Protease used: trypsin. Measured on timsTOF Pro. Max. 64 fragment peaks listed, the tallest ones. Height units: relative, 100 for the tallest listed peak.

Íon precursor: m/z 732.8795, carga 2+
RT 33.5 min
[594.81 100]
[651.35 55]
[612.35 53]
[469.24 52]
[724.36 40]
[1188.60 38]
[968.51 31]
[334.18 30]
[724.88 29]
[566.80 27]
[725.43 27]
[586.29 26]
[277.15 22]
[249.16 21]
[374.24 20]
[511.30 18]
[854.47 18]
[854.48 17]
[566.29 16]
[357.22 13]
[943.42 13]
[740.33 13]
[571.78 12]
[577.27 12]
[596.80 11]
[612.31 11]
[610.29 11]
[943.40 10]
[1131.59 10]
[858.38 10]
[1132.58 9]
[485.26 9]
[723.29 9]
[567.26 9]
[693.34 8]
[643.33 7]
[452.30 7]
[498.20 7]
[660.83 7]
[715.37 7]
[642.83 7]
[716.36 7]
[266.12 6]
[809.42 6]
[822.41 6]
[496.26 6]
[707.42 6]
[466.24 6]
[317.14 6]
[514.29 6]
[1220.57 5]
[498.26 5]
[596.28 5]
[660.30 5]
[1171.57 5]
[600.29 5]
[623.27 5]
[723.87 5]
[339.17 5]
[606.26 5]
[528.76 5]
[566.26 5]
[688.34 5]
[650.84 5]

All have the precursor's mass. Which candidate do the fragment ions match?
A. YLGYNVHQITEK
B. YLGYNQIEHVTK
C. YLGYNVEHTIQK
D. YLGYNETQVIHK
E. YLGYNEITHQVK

E
Series b and y, matched ions: 9 for A, 9 for B, 9 for C, 11 for D and 15 for E.

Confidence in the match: 99%
Explained peaks: 249.16 (a2), 266.12 (int(HQ)), 277.15 (b2), 334.18 (b3), 357.22 (y3-NH3), 374.24 (y3), 466.24 (int(THQV)), 511.30 (y4), 566.29 (y9²⁺), 586.29 (y10-NH3²⁺), 594.81 (y10²⁺), 610.29 (b10²⁺), 612.35 (y5), 642.83 (y11-NH3²⁺), 643.33 (y11-NH3²⁺ iso1), 651.35 (y11²⁺), 707.42 (y6-H2O), 723.29 (b6-NH3), 723.87 (prec-H2O²⁺), 724.36 (prec-NH3²⁺), 725.43 (y6), 740.33 (b6), 854.47 (y7), 968.51 (y8), 1131.59 (y9), 1171.57 (y10-NH3), 1188.60 (y10)